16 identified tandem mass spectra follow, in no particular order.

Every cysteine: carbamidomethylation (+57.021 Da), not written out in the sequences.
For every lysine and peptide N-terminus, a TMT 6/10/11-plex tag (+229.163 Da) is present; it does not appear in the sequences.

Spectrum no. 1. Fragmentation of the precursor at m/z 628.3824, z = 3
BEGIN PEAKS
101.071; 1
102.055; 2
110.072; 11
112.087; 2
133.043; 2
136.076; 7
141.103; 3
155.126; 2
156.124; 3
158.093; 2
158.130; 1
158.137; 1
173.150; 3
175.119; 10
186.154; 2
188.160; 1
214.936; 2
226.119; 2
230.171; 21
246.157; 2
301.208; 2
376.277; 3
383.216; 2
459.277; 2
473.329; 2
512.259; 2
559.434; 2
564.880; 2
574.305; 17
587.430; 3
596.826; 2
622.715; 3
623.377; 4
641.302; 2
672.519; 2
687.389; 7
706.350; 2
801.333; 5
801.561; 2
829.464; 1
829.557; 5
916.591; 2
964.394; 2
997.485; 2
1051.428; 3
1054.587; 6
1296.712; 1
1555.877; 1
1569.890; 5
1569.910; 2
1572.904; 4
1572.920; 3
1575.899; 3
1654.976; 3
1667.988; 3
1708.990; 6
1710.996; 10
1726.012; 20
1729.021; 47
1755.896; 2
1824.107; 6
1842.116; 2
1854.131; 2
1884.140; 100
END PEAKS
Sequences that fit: {"KIESFGSKSGR": "fairly high"}
Modified residues: only the fixed ones
Precursor neutral mass: 1882.125 Da
Order not shown by the fragments: I2-E3, F5-G10
Identified fragments: 102.06 is imm E | 112.09 is imm R-17 | 158.09 is y1-17 | 175.12 is y1 | 230.17 is whole tag | 559.43 is a1 | 587.43 is b1 | 672.52 is a2 | 801.56 is a3 | 829.56 is b3 | 916.59 is b4 | 1054.59 is y8 | 1296.71 is y10

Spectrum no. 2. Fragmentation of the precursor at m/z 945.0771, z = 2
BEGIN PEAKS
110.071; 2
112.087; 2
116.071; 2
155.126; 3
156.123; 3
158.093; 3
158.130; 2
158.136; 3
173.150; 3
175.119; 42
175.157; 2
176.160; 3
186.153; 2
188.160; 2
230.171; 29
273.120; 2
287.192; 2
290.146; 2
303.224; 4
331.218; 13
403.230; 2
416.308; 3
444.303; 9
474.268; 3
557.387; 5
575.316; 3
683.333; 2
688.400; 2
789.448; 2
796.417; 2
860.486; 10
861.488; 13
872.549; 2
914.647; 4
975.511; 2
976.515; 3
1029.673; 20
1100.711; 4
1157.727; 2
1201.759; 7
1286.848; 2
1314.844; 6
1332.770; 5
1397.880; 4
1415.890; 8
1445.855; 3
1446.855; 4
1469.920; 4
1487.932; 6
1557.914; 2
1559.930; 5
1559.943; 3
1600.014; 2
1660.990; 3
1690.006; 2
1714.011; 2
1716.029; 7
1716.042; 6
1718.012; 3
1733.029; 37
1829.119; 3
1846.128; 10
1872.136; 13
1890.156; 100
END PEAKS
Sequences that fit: {"TILKDATLTALDR": "high"}
Modified residues: only the fixed ones
Precursor neutral mass: 1888.140 Da
Order not shown by the fragments: none
Identified fragments: 112.09 is imm R-17 | 158.09 is y1-17 | 175.12 is y1 | 230.17 is whole tag | 273.12 is y2-17 | 290.15 is y2 | 303.22 is a1 | 331.22 is b1 | 403.23 is y3 | 416.31 is a2 | 444.30 is b2 | 474.27 is y4 | 557.39 is b3 | 575.32 is y5 | 688.40 is y6 | 789.45 is y7 | 860.49 is y8 | 914.65 is b4 | 975.51 is y9 | 1029.67 is b5 | 1100.71 is b6 | 1201.76 is b7 | 1286.85 is a8 | 1314.84 is b8 | 1332.77 is y10 | 1397.88 is b9-18 | 1415.89 is b9 | 1445.86 is y11 | 1446.86 is y11 13C | 1600.01 is b11

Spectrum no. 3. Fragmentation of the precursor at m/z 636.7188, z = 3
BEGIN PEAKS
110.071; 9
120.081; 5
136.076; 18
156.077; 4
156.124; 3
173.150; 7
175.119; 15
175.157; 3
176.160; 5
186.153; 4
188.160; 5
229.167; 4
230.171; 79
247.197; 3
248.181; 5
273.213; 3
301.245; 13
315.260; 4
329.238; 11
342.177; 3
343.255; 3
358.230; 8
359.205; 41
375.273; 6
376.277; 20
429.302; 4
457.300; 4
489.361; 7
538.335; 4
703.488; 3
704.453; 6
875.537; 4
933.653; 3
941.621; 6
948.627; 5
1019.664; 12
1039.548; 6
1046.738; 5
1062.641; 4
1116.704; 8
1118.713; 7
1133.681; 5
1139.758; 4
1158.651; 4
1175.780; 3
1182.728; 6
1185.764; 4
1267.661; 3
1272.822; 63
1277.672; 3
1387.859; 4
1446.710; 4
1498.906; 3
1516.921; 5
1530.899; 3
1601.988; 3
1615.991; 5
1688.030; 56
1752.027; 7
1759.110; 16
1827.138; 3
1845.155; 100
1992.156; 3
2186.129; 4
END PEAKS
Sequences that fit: {"VQM(+15.99)EELSKLK": "fairly high"}
Modified residues: oxidation on M3
Precursor neutral mass: 1907.135 Da
Order not shown by the fragments: M3-E4, S7-K8
Identified fragments: 230.17 is whole tag | 301.25 is a1 | 329.24 is b1 | 376.28 is y1 | 429.30 is a2 | 457.30 is b2 | 489.36 is y2 | 933.65 is y4 | 1046.74 is y5 | 1175.78 is y6 | 1387.86 is y8-64

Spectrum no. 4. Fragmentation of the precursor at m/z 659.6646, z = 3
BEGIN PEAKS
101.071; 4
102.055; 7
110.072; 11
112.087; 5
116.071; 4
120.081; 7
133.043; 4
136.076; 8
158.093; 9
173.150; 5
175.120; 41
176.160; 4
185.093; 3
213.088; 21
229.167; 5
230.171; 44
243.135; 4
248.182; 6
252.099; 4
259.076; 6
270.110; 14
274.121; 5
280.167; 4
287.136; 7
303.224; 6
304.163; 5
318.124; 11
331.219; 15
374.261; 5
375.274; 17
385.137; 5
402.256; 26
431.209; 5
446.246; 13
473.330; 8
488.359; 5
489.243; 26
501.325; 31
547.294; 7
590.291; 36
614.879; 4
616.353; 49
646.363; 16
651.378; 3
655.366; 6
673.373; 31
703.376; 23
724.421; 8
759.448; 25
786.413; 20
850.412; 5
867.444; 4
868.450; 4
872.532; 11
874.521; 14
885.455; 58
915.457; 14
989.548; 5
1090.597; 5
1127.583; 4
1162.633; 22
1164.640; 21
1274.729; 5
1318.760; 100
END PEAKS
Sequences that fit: {"TAVDGPDLEM(+15.99)LTGQER": "high"}
Modified residues: oxidation on M10
Precursor neutral mass: 1975.972 Da
Order not shown by the fragments: P6-D7, L8-E9, G13-Q14
Identified fragments: 101.07 is imm Q | 102.06 is imm E | 112.09 is imm R-17 | 158.09 is y1-17 | 175.12 is y1 | 185.09 is int(PD-28) | 213.09 is int(PD) | 230.17 is whole tag | 243.14 is int(LE) | 270.11 is int(DGP) | 287.14 is y2-17 | 303.22 is a1 | 304.16 is y2 | 331.22 is b1 | 374.26 is a2 | 385.14 is int(DGPD) | 402.26 is b2 | 473.33 is a3 | 489.24 is y4 | 501.33 is b3 | 590.29 is y5 | 616.35 is b4 | 655.37 is b5-18 | 673.37 is b5 | 703.38 is y6 | 786.41 is y7-64 | 850.41 is y7 | 867.44 is b7-18 | 868.45 is b7-18 13C | 885.46 is b7 | 915.46 is y8-64 | 1127.58 is b9

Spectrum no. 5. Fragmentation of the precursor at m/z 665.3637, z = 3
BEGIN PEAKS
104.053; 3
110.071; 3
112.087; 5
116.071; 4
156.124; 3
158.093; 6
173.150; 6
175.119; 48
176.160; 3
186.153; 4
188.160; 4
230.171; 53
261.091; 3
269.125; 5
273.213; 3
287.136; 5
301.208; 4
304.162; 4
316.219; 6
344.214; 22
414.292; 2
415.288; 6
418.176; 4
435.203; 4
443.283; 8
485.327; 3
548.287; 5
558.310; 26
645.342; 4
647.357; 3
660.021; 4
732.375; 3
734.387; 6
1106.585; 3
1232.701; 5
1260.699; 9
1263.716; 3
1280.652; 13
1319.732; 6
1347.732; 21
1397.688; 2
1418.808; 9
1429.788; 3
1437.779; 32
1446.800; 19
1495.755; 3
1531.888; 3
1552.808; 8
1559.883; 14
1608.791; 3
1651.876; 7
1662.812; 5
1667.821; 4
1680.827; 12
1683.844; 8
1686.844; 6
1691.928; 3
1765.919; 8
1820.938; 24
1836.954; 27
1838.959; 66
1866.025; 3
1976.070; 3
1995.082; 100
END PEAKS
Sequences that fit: {"NVDSSGNKSVLMER": "high"}
Modified residues: only the fixed ones
Precursor neutral mass: 1993.069 Da
Order not shown by the fragments: G6-K8
Identified fragments: 104.05 is imm M | 112.09 is imm R-17 | 158.09 is y1-17 | 175.12 is y1 | 230.17 is whole tag | 287.14 is y2-17 | 304.16 is y2 | 316.22 is a1 | 344.21 is b1 | 415.29 is a2 | 418.18 is y3-17 | 435.20 is y3 | 443.28 is b2 | 548.29 is y4 | 558.31 is b3 | 645.34 is b4 | 647.36 is y5 | 732.38 is b5 | 734.39 is y6 | 1232.70 is a8 | 1260.70 is b8 | 1319.73 is a9 | 1347.73 is b9 | 1418.81 is a10 | 1446.80 is b10 | 1531.89 is a11 | 1559.88 is b11

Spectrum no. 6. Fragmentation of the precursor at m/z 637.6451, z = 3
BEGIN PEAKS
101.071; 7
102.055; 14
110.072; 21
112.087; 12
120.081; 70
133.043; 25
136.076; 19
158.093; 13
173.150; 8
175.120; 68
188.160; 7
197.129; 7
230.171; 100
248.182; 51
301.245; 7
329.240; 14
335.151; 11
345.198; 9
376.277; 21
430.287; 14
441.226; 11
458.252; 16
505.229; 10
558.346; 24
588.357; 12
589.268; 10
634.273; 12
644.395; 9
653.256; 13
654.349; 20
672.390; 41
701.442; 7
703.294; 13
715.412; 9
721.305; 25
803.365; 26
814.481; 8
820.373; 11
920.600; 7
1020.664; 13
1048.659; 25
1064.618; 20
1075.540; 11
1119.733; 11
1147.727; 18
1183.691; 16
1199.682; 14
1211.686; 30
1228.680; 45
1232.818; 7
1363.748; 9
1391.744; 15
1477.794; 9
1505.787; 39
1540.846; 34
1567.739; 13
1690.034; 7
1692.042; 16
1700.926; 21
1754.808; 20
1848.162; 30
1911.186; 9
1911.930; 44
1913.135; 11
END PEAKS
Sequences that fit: {"DCESVCFIGRPWR": "high"}
Modified residues: only the fixed ones
Precursor neutral mass: 1909.913 Da
Order not shown by the fragments: C6-R10, P11-W12
Identified fragments: 102.06 is imm E | 112.09 is imm R-17 | 120.08 is imm F | 133.04 is imm C(cam) | 158.09 is y1-17 | 175.12 is y1 | 230.17 is whole tag | 345.20 is b1 | 441.23 is y3-17 | 458.25 is y3 | 505.23 is b2 | 634.27 is b3 | 654.35 is y5-17 | 703.29 is b4-18 | 721.31 is b4 | 820.37 is b5

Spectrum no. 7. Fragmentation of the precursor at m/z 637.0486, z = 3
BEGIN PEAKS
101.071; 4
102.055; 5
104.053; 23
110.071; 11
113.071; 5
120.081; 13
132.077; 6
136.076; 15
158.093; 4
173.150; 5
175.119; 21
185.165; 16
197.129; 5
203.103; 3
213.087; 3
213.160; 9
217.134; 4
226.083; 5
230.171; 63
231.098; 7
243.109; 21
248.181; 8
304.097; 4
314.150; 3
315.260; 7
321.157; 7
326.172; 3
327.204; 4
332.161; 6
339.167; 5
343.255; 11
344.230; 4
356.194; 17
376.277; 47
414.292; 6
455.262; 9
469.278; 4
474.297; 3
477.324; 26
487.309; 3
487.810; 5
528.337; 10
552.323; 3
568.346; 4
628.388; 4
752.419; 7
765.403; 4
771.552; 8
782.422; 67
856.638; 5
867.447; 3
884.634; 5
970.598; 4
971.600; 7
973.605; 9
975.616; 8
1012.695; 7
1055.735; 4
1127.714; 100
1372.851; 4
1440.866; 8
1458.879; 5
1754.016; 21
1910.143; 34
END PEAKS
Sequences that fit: {"LAKLQDPFSLYR": "high"}
Modified residues: only the fixed ones
Precursor neutral mass: 1908.124 Da
Order not shown by the fragments: P7-S9, L10-Y11
Identified fragments: 101.07 is imm Q | 120.08 is imm F | 136.08 is imm Y | 158.09 is y1-17 | 175.12 is y1 | 230.17 is whole tag | 314.15 is int(PFS-18) | 315.26 is a1 | 321.16 is y2-17 | 332.16 is int(PFS) | 343.26 is b1 | 414.29 is b2 | 771.55 is b3 | 782.42 is y6 | 856.64 is a4 | 884.63 is b4 | 1012.70 is b5 | 1127.71 is b6 | 1440.87 is b9-18 | 1458.88 is b9

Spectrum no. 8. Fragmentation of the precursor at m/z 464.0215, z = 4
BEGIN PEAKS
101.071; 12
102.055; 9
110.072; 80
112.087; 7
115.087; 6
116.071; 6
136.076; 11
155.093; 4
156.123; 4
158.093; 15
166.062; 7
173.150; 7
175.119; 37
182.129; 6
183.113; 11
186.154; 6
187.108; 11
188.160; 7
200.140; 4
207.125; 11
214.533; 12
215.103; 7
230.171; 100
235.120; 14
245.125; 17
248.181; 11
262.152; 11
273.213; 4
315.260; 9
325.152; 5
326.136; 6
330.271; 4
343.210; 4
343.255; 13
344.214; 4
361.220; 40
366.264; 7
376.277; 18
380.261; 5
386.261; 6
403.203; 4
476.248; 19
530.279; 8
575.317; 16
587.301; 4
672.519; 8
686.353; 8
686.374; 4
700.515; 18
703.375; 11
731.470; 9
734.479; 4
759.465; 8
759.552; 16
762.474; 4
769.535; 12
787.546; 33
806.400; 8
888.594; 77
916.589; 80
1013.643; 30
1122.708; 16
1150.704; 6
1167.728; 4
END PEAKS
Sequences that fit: {"LKSEPHQVDVSR": "high"}
Modified residues: only the fixed ones
Precursor neutral mass: 1852.057 Da
Order not shown by the fragments: none
Identified fragments: 101.07 is imm Q | 102.06 is imm E | 110.07 is imm H | 112.09 is imm R-17 | 158.09 is y1-17 | 175.12 is y1 | 187.11 is int(VS) | 207.13 is int(PH-28) | 215.10 is int(VD) | 230.17 is whole tag | 235.12 is int(PH) | 245.13 is y2-17 | 262.15 is y2 | 315.26 is a1 | 343.21 is y3-18 | 343.26 is b1 | 361.22 is y3 | 476.25 is y4 | 575.32 is y5 | 672.52 is a2 | 686.35 is y6-17 | 700.52 is b2 | 703.38 is y6 | 759.55 is a3 | 769.54 is b3-18 | 787.55 is b3 | 888.59 is a4 | 916.59 is b4 | 1013.64 is b5 | 1122.71 is a6 | 1150.70 is b6

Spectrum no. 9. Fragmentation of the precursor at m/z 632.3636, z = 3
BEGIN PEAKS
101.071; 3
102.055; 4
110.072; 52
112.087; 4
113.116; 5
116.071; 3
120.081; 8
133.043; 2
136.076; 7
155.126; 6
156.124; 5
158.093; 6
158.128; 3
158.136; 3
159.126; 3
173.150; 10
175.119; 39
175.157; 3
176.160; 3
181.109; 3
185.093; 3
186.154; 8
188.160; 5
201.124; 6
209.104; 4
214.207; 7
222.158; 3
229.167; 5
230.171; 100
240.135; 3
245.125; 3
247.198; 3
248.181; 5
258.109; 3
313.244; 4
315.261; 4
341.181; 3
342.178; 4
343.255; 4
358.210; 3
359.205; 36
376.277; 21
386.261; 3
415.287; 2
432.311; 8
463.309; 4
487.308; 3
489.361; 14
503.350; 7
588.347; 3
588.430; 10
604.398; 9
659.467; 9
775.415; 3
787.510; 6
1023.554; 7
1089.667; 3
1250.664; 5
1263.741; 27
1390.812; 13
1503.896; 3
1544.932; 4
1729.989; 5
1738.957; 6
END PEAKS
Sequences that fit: {"LGSSSNLQFKAER": "fairly high"}
Modified residues: only the fixed ones
Precursor neutral mass: 1894.069 Da
Order not shown by the fragments: G2-S3, S4-N6, L7-E12
Identified fragments: 101.07 is imm Q | 102.06 is imm E | 112.09 is imm R-17 | 120.08 is imm F | 158.09 is y1-17 | 175.12 is y1 | 230.17 is whole tag | 315.26 is a1 | 343.26 is b1 | 487.31 is b3 | 775.42 is b6

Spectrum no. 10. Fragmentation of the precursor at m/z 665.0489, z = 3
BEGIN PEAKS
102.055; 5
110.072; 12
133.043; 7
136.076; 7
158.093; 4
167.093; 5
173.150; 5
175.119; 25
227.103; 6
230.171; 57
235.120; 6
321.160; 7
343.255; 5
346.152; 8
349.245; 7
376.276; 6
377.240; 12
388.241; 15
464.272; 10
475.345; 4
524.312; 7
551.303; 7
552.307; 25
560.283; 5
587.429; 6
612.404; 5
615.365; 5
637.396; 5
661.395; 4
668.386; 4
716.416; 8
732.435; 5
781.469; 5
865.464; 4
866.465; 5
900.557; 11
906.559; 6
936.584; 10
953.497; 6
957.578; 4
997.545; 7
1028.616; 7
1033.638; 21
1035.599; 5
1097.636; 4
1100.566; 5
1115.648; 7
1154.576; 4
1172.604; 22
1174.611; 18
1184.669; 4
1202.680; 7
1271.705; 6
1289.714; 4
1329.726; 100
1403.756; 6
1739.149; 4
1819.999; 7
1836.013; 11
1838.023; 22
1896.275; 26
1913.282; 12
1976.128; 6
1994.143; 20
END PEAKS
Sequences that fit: {"GITNTLEESSSLKR": "fairly high"}
Modified residues: only the fixed ones
Precursor neutral mass: 1992.125 Da
Order not shown by the fragments: G1-N4, L6-E7, S10-K13
Identified fragments: 102.06 is imm E | 158.09 is y1-17 | 175.12 is y1 | 230.17 is whole tag | 615.37 is b4 | 716.42 is b5 | 906.56 is y6 | 1035.60 is y7 | 1174.61 is b9

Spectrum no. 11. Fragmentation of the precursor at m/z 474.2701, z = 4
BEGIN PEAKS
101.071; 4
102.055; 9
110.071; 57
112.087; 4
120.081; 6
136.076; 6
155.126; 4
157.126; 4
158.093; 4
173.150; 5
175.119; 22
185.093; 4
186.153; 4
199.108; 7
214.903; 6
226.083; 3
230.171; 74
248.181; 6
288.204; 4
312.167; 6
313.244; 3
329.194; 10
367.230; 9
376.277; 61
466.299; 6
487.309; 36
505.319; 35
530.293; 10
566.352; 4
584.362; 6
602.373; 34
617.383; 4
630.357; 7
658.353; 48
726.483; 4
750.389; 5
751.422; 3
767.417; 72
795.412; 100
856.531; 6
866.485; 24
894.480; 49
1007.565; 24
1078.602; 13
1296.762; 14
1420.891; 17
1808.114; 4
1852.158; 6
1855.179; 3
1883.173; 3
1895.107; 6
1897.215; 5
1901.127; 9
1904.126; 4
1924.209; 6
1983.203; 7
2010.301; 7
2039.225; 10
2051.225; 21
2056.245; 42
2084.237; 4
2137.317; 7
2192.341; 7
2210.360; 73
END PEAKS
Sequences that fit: {"HYQHVLAVDPEK": "high"}
Modified residues: only the fixed ones
Precursor neutral mass: 1893.051 Da
Order not shown by the fragments: V8-D9
Identified fragments: 101.07 is imm Q | 102.06 is imm E | 110.07 is imm H | 136.08 is imm Y | 230.17 is whole tag | 367.23 is b1 | 376.28 is y1 | 487.31 is y2-18 | 505.32 is y2 | 530.29 is b2 | 584.36 is y3-18 | 602.37 is y3 | 630.36 is a3 | 658.35 is b3 | 767.42 is a4 | 795.41 is b4 | 866.49 is a5 | 894.48 is b5 | 1007.57 is b6 | 1078.60 is b7

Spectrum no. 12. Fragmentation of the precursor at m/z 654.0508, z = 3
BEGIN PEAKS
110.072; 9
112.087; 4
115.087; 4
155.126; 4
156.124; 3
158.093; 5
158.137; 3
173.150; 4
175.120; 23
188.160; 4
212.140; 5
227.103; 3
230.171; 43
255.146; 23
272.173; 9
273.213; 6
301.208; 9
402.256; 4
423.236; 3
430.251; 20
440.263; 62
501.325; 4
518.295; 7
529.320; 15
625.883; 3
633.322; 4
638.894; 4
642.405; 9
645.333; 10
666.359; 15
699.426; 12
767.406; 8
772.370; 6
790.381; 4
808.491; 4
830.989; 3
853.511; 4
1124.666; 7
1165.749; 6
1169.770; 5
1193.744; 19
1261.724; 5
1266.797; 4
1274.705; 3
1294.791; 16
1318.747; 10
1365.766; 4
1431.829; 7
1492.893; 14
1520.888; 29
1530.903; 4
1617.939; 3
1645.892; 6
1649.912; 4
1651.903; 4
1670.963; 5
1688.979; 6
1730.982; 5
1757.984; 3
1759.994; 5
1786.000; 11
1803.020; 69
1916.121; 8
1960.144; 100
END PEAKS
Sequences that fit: {"AEVLGHKTPEPAPR": "high"}
Modified residues: only the fixed ones
Precursor neutral mass: 1959.131 Da
Order not shown by the fragments: P9-E10
Identified fragments: 110.07 is imm H | 112.09 is imm R-17 | 158.09 is y1-17 | 175.12 is y1 | 227.10 is int(PE) | 230.17 is whole tag | 255.15 is y2-17 | 272.17 is y2 | 273.21 is a1 | 301.21 is b1 | 402.26 is a2 | 423.24 is y4-17 | 430.25 is b2 | 440.26 is y4 | 501.33 is a3 | 529.32 is b3 | 638.89 is b8-18(2+) | 642.41 is b4 | 666.36 is y6 | 699.43 is b5 | 767.41 is y7 | 1124.67 is y8 | 1165.75 is a7 | 1193.74 is b7 | 1261.72 is y9 | 1266.80 is a8 | 1294.79 is b8 | 1318.75 is y10 | 1431.83 is y11 | 1492.89 is a10 | 1520.89 is b10 | 1530.90 is y12 | 1617.94 is b11 | 1670.96 is b12-18 | 1688.98 is b12 | 1960.14 is precursor

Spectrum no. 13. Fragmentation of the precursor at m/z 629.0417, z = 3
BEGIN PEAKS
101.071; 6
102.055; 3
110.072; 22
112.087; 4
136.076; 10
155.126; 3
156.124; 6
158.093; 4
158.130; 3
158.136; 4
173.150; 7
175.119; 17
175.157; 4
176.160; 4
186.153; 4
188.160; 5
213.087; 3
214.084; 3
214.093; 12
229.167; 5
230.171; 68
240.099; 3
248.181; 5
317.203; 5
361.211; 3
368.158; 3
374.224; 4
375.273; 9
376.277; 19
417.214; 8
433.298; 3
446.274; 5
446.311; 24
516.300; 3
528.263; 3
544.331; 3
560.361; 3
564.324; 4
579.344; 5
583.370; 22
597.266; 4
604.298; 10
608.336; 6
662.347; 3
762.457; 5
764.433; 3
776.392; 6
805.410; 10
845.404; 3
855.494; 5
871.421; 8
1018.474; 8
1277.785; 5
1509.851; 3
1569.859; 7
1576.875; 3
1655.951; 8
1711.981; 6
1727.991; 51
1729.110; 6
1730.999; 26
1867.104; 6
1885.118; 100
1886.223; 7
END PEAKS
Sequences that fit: {"SGPHSAKGSLEK": "fairly high"}
Modified residues: only the fixed ones
Precursor neutral mass: 1884.103 Da
Order not shown by the fragments: P3-H4, S5-A6, G8-E11
Identified fragments: 102.06 is imm E | 110.07 is imm H | 230.17 is whole tag | 317.20 is b1 | 374.22 is b2 | 376.28 is y1 | 560.36 is y6(2+) | 608.34 is b4 | 762.46 is y5 | 1277.79 is y8 | 1509.85 is b11 | 1885.12 is precursor

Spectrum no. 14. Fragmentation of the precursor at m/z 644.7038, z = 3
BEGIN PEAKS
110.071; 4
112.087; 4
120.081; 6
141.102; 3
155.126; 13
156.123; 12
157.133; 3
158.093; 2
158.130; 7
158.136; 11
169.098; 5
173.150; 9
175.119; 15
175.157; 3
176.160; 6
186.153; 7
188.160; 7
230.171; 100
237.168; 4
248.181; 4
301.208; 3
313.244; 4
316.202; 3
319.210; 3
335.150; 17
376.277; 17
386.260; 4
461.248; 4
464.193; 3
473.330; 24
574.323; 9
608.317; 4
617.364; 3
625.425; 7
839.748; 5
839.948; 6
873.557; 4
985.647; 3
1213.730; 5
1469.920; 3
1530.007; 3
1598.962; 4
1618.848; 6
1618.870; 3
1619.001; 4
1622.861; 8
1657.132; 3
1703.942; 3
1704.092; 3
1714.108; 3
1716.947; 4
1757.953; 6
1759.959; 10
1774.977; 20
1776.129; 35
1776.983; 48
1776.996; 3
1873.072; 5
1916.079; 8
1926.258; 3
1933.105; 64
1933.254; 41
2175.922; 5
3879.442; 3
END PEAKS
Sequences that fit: {"FKTKFEECR": "fairly high"}
Modified residues: only the fixed ones
Precursor neutral mass: 1931.090 Da
Order not shown by the fragments: F1-E6
Identified fragments: 112.09 is imm R-17 | 120.08 is imm F | 158.09 is y1-17 | 175.12 is y1 | 230.17 is whole tag | 335.15 is y2 | 464.19 is y3 | 1757.95 is b8

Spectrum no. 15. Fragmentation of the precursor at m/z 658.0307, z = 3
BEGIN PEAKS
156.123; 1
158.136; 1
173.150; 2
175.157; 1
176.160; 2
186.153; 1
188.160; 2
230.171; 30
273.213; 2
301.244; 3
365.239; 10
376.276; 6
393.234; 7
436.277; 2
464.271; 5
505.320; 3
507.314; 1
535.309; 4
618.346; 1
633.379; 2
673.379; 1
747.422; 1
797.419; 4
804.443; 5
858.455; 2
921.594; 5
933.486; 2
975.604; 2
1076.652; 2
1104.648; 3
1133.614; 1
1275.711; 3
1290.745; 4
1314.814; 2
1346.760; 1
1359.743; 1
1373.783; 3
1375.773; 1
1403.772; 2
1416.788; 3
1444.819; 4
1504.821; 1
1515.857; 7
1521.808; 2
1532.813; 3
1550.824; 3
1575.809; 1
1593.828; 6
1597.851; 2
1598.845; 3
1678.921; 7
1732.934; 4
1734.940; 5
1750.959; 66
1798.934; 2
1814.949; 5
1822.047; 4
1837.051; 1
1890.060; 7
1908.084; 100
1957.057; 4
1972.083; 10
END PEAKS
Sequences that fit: {"YAAM(+15.99)KEGNQEK": "fairly high"}
Modified residues: oxidation on M4
Precursor neutral mass: 1971.070 Da
Order not shown by the fragments: none
Identified fragments: 230.17 is whole tag | 365.24 is a1 | 376.28 is y1 | 393.23 is b1 | 436.28 is a2 | 464.27 is b2 | 505.32 is y2 | 507.31 is a3 | 535.31 is b3 | 618.35 is b4-64 | 633.38 is y3 | 747.42 is y4 | 804.44 is y5 | 933.49 is y6 | 975.60 is b5-64 | 1104.65 is b6-64 | 1275.71 is b8-64 | 1290.75 is y7 | 1373.78 is y8-64 | 1403.77 is b9-64 | 1444.82 is y9-64 | 1515.86 is y10-64 | 1532.81 is b10-64 | 1972.08 is precursor

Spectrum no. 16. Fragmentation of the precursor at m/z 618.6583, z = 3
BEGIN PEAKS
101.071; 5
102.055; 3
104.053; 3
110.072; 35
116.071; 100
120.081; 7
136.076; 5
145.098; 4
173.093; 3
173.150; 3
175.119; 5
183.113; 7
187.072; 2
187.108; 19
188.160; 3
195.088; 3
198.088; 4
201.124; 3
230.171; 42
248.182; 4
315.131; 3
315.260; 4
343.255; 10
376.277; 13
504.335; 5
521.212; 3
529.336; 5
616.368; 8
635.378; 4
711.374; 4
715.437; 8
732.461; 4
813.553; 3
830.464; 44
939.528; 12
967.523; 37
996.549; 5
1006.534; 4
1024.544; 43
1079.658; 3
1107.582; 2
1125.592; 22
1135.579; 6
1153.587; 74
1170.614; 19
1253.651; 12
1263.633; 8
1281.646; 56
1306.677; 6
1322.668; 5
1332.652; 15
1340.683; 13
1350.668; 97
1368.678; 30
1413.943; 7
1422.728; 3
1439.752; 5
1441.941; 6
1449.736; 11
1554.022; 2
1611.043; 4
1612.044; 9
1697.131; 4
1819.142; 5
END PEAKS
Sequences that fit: {"LWSVDHGEQSVVTAP": "high"}
Modified residues: only the fixed ones
Precursor neutral mass: 1852.953 Da
Order not shown by the fragments: V11-T13
Identified fragments: 101.07 is imm Q | 102.06 is imm E | 110.07 is imm H | 116.07 is y1 | 145.10 is int(TA-28) | 173.09 is int(TA) | 183.11 is int(VT-18) | 187.07 is int(GE) | 187.11 is y2 | 195.09 is int(HG) | 201.12 is int(VT) | 230.17 is whole tag | 315.13 is int(GEQ) | 315.26 is a1 | 343.26 is b1 | 529.34 is b2 | 616.37 is b3 | 715.44 is b4 | 830.46 is b5 | 939.53 is a6 | 967.52 is b6 | 996.55 is a7 | 1006.53 is b7-18 | 1024.54 is b7 | 1125.59 is a8 | 1135.58 is b8-18 | 1153.59 is b8 | 1253.65 is a9 | 1263.63 is b9-18 | 1281.65 is b9 | 1340.68 is a10 | 1350.67 is b10-18 | 1368.68 is b10 | 1449.74 is b11-18

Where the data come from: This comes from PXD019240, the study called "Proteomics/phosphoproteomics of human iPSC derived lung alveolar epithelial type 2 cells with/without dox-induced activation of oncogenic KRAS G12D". Taxonomy: Homo sapiens. Protein digestion was performed with trypsin. MS instrument: Q Exactive HF-X. Fragment peaks have been charge-reduced to 1+ wherever their charge could be determined.